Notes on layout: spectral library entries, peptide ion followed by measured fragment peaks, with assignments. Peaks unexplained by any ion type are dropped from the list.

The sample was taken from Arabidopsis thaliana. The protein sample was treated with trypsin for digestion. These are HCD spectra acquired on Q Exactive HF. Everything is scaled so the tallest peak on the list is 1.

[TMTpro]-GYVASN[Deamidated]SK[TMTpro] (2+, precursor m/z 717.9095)
538.352|1.00 "y2"
525.300|0.60 "b2"
624.368|0.54 "b3"
897.463|0.53 "b6"
695.405|0.39 "b4"
362.236|0.34 "b1"
811.448|0.32 "y5"
740.410|0.31 "y4"
653.379|0.29 "y3"
305.214|0.27 "tag ion"
451.320|0.26 "y1"
497.305|0.21 "a2"
782.437|0.19 "b5"
596.373|0.16 "a3"
910.516|0.11 "y6"
984.496|0.07 "b7"
1073.581|0.05 "y7"
667.410|0.03 "a4"
708.902|0.03 "p-18(2+)"
722.399|0.03 "y4-18"
334.241|0.03 "a1"
879.452|0.03 "b6-18"
136.076|0.03 "Y immonium"
764.427|0.02 "b5-18"
793.439|0.02 "y5-18"
Posterior probability: 99%